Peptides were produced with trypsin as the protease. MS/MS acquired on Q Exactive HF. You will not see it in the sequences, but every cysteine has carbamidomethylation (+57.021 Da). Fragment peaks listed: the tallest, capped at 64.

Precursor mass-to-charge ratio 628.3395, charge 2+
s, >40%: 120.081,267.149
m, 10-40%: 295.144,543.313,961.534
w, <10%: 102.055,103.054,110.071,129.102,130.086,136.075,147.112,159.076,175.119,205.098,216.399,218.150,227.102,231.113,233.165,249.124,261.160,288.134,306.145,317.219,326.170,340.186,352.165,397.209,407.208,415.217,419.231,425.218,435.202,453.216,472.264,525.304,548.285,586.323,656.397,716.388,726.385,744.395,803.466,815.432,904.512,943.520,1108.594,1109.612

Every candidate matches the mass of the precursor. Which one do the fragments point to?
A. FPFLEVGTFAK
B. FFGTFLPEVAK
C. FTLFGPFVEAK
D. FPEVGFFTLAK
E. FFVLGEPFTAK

B = FFGTFLPEVAK.

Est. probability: 99%
Matched peaks:
  102.055 immonium E
  120.081 immonium F
  129.102 y1-H2O
  130.086 y1-NH3
  147.112 y1
  159.076 int GT
  205.098 int FG
  218.150 y2
  227.102 int PE
  231.113 int TF-H2O
  233.165 int FL-CO
  249.124 int TF
  261.160 int FL
  267.149 a2
  288.134 int FGT-H2O
  295.144 b2
  306.145 int FGT
  317.219 y3
  326.170 int PEV
  340.186 int LPE
  352.165 b3
  397.209 int PEVA
  419.231 int GTFL
  425.218 a4
  435.202 b4-H2O
  453.216 b4
  472.264 y9-H2O^2
  525.304 y5-H2O
  543.313 y5
  656.397 y6
  803.466 y7
  904.512 y8
  943.520 y9-H2O
  961.534 y9
  1108.594 y10